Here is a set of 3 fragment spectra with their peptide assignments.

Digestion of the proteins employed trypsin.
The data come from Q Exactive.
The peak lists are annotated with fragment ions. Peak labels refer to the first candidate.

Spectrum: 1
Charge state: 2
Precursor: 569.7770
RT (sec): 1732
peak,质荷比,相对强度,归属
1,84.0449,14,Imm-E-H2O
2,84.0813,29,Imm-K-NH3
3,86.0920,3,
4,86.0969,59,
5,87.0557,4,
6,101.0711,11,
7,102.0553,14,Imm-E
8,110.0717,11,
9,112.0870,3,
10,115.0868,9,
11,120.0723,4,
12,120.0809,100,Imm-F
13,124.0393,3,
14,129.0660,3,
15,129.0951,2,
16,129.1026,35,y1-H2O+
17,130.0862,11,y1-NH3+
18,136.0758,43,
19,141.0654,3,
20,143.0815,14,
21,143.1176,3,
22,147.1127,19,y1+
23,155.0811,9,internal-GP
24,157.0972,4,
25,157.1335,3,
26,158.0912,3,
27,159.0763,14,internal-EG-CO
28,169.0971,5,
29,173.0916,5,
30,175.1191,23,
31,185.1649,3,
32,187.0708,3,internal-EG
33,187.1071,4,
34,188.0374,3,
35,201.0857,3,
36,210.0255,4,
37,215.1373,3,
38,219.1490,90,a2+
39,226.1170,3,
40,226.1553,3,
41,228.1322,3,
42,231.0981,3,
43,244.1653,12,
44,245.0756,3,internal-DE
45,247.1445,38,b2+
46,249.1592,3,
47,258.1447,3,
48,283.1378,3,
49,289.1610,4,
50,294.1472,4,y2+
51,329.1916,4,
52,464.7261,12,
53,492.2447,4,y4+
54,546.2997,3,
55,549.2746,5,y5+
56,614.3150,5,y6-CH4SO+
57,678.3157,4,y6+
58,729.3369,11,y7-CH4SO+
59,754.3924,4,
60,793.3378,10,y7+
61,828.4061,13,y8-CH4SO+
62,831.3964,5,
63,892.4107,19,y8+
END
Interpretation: VFVDEGPTM[Oxidation]K, 99%
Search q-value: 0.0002

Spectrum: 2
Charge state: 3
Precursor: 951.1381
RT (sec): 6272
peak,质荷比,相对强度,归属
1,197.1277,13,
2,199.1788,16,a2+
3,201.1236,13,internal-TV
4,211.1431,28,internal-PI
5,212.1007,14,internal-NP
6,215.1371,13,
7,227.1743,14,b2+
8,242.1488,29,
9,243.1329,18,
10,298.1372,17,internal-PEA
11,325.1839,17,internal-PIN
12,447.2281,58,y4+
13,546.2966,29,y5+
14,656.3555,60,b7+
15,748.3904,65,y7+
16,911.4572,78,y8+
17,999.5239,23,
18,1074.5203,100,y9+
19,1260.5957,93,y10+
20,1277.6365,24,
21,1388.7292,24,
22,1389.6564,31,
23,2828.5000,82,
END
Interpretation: LLGSVGEPINPEAWQWYYTTVGQSR, 90%
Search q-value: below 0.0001

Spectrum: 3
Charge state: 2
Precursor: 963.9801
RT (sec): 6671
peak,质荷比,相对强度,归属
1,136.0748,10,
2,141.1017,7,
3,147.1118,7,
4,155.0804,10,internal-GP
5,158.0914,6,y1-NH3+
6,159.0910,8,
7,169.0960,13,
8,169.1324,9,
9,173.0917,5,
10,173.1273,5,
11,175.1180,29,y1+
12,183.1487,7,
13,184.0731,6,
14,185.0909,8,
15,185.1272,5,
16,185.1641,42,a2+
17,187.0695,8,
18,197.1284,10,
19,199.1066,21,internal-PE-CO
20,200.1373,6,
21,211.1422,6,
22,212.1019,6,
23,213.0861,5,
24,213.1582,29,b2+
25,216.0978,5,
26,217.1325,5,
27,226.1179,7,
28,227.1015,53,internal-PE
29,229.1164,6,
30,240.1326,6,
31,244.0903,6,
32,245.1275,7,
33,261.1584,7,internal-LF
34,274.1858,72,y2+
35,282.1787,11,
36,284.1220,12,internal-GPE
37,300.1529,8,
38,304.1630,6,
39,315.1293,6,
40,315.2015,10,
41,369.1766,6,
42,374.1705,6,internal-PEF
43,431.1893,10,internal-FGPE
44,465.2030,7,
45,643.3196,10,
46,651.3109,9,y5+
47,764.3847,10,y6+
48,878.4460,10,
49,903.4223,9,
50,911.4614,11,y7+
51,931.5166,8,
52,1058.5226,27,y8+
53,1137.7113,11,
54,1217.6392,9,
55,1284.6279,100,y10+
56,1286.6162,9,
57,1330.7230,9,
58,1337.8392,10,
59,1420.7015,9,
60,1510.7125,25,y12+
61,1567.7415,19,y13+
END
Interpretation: VLFGPEPEFFLFDDVR, 90%
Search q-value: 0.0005